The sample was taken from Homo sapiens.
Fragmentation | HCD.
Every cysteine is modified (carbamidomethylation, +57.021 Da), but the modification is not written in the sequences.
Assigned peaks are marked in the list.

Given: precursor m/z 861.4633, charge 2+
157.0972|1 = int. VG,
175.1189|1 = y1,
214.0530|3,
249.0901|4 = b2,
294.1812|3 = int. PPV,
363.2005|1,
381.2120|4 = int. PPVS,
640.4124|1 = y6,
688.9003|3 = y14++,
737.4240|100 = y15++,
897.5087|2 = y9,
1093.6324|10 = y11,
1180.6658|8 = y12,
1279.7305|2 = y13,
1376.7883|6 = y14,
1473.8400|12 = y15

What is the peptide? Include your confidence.
TM[+15.9949]PPVSPVGAEGPVVLR (99%)

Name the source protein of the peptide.
Spectrin beta chain, non-erythrocytic 2 (SPTBN2, O15020), residues 2354 to 2370.

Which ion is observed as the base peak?
m/z 737.4240 is y15++: the last 15 residues (PPVSPVGAEGPVVLR), charge 2+.